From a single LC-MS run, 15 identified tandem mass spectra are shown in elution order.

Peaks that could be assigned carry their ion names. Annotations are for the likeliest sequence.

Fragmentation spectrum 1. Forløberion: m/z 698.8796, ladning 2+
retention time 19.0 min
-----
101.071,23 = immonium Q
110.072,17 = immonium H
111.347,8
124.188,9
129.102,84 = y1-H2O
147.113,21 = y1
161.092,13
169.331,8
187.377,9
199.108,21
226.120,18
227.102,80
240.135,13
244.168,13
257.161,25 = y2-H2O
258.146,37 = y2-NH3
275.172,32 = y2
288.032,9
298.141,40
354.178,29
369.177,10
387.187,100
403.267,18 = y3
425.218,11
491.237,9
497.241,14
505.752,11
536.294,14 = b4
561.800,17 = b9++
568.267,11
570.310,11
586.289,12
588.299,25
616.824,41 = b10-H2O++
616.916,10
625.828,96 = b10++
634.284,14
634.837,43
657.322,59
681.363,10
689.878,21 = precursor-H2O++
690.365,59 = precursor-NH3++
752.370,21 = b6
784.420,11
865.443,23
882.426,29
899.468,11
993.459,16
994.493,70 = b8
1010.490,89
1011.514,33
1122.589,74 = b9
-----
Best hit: HRIESELEKQK (almost certain)
Mass error: -1.7 ppm | Precursor neutral mass: 1395.745 Da | Stretches of unproven order: H1-E4, S5-E6, L7-E8

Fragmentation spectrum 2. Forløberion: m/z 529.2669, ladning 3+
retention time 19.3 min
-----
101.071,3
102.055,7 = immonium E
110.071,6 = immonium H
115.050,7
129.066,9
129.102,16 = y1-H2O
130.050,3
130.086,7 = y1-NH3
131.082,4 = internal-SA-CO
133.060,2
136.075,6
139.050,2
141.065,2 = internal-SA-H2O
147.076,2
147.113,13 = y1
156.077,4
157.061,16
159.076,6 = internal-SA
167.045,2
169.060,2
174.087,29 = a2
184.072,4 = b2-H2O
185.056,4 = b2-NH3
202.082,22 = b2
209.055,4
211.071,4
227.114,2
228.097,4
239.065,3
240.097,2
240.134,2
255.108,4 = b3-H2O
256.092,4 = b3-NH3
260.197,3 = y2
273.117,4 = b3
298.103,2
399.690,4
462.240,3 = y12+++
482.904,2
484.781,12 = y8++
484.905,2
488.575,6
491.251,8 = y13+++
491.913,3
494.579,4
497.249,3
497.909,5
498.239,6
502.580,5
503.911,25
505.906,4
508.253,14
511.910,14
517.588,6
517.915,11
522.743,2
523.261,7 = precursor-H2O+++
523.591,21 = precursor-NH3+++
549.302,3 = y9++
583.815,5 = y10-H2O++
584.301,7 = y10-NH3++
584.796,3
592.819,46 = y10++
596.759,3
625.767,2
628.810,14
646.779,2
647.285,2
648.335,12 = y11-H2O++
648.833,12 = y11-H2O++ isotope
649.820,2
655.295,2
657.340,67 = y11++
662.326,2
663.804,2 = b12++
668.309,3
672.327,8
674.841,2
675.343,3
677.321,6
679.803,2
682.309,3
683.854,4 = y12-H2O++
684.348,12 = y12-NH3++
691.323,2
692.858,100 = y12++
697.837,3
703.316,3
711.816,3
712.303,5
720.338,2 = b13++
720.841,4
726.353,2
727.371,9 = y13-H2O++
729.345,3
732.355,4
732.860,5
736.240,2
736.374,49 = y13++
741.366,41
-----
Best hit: NSAESEGMRRAHIK (almost certain)
Mass error: -0.1 ppm | Precursor neutral mass: 1584.779 Da | Stretches of unproven order: G7-H12

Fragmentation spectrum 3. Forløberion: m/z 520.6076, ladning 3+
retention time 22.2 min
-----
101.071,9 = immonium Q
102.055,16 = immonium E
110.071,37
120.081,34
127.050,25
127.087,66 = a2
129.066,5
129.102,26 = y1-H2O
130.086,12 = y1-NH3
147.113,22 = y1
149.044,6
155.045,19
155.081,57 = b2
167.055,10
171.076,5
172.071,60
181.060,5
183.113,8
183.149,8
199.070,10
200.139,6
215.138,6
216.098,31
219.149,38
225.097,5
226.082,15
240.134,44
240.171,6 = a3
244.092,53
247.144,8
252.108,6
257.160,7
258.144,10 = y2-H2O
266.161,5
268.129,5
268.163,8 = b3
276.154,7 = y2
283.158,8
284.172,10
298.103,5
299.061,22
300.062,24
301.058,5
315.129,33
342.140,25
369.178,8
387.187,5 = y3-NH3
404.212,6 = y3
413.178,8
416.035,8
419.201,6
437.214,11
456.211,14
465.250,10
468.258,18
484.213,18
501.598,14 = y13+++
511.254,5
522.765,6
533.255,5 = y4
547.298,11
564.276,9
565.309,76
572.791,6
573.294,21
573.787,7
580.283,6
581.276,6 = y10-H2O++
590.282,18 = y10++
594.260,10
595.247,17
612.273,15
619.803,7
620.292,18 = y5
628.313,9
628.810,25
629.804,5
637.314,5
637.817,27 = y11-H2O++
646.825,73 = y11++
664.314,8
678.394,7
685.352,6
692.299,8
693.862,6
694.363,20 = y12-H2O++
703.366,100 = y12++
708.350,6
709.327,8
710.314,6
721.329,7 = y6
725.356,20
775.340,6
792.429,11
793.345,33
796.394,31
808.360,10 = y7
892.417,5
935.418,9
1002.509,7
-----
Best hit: GPLLRSQSTSEQEK (almost certain)
Mass error: +3.8 ppm | Precursor neutral mass: 1558.801 Da | Stretches of unproven order: R5-Q7
Further peaks fit a co-eluting peptide: GNIETNHNLPPSHK, charge 3, m/z 519.93; its peaks: 172.071 b2, 284.172 y2, 468.258 y4, 565.309 y5, 678.394 y6, 792.429 y7

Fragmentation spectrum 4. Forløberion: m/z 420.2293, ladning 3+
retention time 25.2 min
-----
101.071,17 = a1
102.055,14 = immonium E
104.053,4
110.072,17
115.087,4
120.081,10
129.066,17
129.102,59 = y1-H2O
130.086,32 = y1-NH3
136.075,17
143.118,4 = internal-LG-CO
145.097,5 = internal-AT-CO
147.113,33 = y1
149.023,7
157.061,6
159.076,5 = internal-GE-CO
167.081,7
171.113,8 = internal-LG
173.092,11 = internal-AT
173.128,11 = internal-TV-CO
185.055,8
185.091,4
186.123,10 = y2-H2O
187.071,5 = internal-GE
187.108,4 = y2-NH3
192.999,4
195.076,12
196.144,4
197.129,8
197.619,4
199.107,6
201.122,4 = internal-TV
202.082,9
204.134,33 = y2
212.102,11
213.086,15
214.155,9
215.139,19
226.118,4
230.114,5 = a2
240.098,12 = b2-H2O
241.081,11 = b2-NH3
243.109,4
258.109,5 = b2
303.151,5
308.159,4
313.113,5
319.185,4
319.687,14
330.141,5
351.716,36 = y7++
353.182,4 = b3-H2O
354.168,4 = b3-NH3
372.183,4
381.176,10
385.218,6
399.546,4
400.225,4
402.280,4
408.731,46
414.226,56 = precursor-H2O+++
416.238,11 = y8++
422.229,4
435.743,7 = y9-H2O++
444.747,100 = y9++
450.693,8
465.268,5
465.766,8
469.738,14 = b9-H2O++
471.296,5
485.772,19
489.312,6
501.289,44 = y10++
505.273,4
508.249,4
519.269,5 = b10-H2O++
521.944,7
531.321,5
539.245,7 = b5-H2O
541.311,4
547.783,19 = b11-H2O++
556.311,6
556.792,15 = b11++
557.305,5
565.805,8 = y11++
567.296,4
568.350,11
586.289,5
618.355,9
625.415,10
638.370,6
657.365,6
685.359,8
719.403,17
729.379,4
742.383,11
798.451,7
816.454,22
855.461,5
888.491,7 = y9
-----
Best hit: QELGEARATVGK (almost certain)
Mass error: -1.3 ppm | Precursor neutral mass: 1257.666 Da | Stretches of unproven order: A6-V10

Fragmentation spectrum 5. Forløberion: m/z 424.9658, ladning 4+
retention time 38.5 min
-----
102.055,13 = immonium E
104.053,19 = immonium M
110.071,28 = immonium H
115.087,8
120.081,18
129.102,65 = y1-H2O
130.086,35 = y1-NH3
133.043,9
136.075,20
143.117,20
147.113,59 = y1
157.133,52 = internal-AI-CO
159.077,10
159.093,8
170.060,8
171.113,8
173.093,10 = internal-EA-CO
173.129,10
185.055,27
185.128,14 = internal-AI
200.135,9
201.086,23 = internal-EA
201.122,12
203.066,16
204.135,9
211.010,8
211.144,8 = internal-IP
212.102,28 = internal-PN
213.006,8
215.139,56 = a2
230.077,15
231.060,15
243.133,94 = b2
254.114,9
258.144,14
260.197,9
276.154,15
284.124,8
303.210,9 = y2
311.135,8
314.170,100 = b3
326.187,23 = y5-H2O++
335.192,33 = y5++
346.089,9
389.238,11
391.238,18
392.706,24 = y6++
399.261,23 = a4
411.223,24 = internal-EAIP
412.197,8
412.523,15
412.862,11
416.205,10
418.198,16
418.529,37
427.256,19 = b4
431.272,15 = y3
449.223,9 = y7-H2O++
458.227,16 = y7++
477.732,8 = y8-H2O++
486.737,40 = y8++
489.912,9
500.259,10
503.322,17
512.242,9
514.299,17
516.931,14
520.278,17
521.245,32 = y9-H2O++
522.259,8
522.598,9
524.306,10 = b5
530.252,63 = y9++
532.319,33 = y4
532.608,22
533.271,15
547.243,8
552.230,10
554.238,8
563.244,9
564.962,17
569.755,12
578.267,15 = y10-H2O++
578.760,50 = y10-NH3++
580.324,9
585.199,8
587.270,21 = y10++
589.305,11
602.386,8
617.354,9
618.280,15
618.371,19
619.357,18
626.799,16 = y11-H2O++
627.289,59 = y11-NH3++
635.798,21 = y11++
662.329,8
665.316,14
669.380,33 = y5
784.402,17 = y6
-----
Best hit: LEAIPNSGMDHTQRK (almost certain)
Mass error: -1.3 ppm | Precursor neutral mass: 1695.834 Da | Stretches of unproven order: L1-E2

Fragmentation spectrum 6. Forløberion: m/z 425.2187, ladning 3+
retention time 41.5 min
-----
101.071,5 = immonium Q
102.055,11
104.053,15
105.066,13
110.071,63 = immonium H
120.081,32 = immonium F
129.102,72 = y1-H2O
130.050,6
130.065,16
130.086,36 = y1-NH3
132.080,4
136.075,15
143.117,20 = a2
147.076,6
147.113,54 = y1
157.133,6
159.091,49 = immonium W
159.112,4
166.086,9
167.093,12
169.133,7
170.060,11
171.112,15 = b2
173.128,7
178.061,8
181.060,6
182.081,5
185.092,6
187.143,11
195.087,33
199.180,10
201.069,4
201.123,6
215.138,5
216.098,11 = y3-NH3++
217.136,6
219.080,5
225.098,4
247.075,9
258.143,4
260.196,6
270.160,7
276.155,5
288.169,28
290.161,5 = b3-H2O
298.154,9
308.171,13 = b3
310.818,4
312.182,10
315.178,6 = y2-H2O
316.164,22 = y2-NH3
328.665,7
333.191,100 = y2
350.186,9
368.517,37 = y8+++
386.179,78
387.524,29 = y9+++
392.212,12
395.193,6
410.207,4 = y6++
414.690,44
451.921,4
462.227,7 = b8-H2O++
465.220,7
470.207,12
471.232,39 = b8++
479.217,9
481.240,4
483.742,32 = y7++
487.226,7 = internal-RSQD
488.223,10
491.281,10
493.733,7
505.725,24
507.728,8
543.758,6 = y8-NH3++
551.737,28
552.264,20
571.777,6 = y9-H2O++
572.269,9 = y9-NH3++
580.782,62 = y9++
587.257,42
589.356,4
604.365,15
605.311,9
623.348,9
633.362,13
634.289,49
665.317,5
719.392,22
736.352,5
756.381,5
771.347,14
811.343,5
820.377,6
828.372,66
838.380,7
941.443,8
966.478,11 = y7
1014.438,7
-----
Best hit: LGHFRSQDWK (almost certain)
Mass error: -1.6 ppm | Precursor neutral mass: 1272.634 Da | Stretches of unproven order: R5-D8

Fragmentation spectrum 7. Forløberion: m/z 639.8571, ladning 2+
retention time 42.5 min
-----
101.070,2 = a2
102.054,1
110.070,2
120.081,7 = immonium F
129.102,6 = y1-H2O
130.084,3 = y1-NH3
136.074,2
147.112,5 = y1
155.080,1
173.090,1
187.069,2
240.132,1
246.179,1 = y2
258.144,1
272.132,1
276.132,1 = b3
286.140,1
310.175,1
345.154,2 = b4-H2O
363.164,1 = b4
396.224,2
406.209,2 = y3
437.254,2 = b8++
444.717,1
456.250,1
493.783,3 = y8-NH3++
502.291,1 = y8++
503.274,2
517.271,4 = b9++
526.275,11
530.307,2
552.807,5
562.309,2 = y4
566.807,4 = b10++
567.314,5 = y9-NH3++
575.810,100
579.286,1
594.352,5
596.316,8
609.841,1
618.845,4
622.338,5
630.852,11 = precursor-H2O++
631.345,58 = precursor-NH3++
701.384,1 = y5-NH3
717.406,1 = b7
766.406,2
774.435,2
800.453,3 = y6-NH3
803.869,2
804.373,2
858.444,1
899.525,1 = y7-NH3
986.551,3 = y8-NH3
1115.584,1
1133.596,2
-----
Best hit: GAFSVVRRC(+57.02)VK (almost certain)
Mass error: -2.4 ppm | Precursor neutral mass: 1277.700 Da | Stretches of unproven order: G1-F3, V5-R7

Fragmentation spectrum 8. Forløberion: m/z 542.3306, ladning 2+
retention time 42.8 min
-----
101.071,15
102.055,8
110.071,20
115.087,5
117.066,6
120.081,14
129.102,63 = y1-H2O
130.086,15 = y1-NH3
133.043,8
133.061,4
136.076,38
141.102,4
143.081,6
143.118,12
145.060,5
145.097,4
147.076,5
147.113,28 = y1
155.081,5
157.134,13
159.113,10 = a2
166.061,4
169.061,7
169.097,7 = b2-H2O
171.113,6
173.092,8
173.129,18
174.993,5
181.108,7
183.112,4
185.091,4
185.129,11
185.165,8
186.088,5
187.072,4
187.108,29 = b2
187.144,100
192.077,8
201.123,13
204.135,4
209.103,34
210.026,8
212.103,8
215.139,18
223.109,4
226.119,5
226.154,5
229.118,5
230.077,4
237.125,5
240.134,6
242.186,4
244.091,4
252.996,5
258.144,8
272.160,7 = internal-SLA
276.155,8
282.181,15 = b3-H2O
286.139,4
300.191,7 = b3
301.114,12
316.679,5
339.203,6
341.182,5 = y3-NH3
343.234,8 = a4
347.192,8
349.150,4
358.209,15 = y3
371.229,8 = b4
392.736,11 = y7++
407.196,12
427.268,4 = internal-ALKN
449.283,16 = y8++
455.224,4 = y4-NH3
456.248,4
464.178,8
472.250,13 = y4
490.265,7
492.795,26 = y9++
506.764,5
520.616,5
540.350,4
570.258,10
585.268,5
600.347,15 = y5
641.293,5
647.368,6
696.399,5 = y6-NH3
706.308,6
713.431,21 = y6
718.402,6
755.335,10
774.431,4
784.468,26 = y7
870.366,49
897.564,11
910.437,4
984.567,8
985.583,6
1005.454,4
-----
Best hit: VSLALKNPNK (almost certain)
Mass error: +1.7 ppm | Precursor neutral mass: 1082.647 Da | Stretches of unproven order: P8-N9

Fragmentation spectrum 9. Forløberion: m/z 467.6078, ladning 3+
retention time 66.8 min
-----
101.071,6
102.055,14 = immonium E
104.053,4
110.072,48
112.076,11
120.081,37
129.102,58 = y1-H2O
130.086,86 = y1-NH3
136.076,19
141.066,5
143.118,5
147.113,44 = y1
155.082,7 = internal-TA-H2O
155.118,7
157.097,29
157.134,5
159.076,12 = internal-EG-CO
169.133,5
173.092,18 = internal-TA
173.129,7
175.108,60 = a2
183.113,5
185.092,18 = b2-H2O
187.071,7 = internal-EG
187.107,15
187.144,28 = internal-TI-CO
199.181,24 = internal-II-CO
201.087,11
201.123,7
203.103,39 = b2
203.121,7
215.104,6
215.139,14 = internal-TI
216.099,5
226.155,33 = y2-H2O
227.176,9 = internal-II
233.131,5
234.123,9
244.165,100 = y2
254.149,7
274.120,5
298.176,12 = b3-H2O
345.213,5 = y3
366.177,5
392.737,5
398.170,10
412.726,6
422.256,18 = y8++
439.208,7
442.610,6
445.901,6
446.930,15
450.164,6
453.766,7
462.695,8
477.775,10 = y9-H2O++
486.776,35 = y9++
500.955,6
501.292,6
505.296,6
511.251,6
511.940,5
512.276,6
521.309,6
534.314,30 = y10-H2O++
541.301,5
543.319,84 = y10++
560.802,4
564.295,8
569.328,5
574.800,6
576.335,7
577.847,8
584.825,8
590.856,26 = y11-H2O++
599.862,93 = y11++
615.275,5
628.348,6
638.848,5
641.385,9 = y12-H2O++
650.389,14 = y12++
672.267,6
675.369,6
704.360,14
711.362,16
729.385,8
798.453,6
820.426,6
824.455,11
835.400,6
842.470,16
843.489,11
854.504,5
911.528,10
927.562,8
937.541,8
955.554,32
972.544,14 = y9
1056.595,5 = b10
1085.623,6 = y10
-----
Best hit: TTIIEGRITATPK (almost certain)
Mass error: -1.4 ppm | Precursor neutral mass: 1399.802 Da | Stretches of unproven order: G6-A10

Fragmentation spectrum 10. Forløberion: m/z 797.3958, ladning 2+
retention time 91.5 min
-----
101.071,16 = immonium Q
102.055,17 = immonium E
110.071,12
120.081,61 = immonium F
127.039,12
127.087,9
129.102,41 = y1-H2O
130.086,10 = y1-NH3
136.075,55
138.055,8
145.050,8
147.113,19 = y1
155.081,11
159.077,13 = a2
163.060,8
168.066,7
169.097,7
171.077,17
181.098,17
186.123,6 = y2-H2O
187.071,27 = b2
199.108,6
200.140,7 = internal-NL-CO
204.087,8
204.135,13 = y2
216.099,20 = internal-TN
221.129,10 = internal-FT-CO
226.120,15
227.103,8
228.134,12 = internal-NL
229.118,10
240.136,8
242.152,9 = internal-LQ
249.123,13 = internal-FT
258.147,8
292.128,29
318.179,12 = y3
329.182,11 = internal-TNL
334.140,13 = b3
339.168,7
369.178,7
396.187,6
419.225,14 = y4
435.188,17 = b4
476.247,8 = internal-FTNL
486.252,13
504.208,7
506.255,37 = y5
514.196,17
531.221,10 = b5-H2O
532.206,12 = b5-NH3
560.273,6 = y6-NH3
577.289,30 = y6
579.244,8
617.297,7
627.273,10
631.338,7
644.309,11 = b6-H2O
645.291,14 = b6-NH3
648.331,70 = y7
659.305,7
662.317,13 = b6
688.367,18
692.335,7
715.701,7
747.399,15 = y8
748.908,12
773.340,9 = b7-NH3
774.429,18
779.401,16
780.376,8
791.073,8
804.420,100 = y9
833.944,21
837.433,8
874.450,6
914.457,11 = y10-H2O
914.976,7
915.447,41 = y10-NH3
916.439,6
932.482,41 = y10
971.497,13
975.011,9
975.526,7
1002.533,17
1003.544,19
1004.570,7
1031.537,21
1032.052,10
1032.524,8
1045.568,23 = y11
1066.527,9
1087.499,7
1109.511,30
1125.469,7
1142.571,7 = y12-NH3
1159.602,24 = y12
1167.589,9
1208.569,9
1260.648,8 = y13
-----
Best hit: GEFTNLQGVAASTNGK (almost certain)
Mass error: -1.5 ppm | Precursor neutral mass: 1592.777 Da | Stretches of unproven order: G1-E2

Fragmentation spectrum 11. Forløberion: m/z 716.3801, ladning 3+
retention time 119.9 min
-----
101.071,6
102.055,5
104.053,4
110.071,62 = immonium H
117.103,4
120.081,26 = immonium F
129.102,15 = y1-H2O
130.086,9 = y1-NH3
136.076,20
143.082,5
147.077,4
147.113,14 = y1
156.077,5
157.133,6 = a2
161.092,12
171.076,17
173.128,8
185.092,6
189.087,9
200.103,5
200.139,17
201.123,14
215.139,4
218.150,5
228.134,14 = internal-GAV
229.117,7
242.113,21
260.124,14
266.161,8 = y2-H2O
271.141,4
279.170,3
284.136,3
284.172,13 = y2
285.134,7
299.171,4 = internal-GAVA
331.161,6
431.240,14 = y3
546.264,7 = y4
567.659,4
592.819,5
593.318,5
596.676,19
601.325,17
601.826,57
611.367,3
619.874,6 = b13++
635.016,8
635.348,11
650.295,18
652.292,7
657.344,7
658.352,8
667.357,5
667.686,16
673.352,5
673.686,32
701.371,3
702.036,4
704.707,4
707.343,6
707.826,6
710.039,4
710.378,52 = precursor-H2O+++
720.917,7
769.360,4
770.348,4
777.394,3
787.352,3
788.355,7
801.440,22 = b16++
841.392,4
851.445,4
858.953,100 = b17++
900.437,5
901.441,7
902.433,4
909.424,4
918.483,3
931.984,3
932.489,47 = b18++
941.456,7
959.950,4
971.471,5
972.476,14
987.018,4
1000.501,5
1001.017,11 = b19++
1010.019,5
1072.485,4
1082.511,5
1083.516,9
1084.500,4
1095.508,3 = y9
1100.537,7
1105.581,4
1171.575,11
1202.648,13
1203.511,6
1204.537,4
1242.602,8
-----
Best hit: AIASRVRGAVASVTFDDFHK (highly likely)
Mass error: -4.6 ppm | Precursor neutral mass: 2146.118 Da | Stretches of unproven order: A1-A11, S12-V13, T14-D16

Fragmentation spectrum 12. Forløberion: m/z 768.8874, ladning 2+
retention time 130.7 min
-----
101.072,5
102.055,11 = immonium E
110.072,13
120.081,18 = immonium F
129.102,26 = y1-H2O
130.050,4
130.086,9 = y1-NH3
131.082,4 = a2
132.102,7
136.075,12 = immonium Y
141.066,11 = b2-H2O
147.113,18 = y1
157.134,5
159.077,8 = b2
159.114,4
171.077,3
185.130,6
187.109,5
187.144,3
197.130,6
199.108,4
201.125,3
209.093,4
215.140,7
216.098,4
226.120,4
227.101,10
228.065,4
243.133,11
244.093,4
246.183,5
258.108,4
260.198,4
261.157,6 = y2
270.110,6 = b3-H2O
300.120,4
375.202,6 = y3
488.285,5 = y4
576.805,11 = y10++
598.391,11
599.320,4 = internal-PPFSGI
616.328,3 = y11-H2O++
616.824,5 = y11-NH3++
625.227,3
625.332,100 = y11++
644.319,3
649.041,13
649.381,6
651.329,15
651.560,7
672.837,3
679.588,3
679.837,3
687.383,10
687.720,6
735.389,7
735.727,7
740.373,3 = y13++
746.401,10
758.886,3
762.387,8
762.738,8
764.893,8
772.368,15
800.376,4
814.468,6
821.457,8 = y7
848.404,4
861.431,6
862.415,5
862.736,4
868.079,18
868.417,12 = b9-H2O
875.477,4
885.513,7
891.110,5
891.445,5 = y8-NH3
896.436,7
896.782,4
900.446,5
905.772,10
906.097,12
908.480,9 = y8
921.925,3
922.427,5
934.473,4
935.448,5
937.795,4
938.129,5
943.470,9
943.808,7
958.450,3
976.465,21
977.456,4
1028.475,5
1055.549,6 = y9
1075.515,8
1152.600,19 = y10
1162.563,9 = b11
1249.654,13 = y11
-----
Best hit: GTEPPFSGIYLNNK (almost certain)
Mass error: -1.1 ppm | Precursor neutral mass: 1535.760 Da | Stretches of unproven order: G8-Y10

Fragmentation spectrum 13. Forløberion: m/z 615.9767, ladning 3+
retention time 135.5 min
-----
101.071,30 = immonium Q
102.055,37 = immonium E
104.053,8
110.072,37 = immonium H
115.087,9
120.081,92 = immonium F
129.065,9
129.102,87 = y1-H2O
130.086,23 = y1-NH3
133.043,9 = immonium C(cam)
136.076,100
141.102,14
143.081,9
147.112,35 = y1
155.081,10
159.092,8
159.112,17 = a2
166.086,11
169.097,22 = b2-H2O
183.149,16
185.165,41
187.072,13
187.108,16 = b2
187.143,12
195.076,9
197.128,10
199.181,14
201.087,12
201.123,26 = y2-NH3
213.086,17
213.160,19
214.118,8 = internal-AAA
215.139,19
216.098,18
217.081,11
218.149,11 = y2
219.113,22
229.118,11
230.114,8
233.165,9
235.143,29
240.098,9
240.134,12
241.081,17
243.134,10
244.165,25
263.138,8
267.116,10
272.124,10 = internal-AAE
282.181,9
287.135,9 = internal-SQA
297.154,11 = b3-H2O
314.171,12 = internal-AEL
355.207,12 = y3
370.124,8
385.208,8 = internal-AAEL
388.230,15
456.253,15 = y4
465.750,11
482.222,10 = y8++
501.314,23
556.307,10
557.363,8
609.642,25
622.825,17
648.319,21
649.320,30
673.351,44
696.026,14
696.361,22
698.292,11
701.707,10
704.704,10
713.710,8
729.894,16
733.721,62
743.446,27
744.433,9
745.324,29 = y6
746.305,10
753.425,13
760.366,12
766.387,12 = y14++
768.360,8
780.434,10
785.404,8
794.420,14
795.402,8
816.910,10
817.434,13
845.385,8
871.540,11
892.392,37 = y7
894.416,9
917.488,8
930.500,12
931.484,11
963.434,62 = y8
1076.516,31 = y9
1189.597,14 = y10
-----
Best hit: VSQAAAELLAFC(+57.02)ETHAK (almost certain)
Mass error: -0.4 ppm | Precursor neutral mass: 1844.908 Da | Stretches of unproven order: V1-S2, A4-E7, C12-E13

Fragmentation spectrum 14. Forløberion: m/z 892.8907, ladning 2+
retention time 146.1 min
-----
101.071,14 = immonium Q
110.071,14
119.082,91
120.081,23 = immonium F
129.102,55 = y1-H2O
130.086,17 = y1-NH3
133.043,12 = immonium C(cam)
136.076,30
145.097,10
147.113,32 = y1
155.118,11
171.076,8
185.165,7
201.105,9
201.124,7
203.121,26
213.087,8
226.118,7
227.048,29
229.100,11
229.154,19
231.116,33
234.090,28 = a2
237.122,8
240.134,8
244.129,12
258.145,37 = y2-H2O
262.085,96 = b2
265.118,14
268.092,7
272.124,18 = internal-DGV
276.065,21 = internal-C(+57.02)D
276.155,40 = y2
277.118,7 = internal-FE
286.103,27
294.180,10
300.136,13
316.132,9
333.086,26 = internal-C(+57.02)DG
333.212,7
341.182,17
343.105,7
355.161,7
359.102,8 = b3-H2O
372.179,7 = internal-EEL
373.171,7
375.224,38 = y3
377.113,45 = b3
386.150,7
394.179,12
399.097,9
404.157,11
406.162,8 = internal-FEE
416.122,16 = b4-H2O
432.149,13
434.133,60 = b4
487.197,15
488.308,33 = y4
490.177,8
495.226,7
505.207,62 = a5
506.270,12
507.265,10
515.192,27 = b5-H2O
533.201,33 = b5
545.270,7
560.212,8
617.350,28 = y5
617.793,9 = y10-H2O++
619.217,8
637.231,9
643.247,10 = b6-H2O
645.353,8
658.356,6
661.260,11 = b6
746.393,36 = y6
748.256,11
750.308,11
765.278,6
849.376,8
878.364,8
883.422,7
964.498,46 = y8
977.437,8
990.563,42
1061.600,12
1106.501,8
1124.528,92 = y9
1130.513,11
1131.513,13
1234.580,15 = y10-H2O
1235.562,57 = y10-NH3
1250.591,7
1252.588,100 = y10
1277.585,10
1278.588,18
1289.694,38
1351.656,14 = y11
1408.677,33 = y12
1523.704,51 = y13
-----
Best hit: TC(+57.02)DGVQC(+57.02)AFEELVEK (almost certain)
Mass error: -5.0 ppm | Precursor neutral mass: 1783.767 Da | Stretches of unproven order: T1-C2, A8-F9

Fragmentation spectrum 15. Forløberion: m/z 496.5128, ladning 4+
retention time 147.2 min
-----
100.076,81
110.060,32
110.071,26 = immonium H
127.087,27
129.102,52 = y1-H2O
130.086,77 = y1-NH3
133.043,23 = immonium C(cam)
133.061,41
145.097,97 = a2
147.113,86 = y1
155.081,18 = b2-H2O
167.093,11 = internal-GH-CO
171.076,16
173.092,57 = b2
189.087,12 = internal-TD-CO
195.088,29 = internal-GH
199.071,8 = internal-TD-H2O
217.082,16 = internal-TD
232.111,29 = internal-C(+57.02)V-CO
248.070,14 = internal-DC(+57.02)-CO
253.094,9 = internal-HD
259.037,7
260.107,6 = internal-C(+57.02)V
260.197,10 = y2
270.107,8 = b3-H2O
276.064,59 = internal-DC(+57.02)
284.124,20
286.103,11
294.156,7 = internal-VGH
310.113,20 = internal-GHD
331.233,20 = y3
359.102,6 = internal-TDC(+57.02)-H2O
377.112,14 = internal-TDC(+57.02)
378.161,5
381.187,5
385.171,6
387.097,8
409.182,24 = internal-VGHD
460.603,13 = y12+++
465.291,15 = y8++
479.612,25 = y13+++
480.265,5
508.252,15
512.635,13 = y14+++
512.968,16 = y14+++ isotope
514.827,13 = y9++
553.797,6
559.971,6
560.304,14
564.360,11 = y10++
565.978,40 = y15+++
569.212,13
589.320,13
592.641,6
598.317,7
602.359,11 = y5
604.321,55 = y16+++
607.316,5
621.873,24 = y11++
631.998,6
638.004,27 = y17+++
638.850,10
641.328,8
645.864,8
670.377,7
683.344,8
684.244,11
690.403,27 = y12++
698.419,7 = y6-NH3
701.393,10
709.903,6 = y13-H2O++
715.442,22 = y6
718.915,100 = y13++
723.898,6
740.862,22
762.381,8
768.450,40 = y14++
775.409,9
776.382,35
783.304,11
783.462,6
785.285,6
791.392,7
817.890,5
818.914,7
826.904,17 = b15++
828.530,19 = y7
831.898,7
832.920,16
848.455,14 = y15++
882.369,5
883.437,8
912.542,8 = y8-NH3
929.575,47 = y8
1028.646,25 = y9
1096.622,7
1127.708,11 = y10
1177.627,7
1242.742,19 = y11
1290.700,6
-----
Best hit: ATDC(+57.02)VGHDVVTLLRDAIK (almost certain)
Mass error: -1.7 ppm | Precursor neutral mass: 1982.022 Da | Stretches of unproven order: R14-D15

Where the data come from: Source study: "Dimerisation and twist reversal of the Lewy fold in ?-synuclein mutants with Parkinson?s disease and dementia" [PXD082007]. Sample organism: Homo sapiens. The sample: material: brain; extract: sarkosyl-insoluble fraction; method: label-free LC-MS/MS, Q Exactive Plus. The digestion used trypsin. Fragmented by HCD.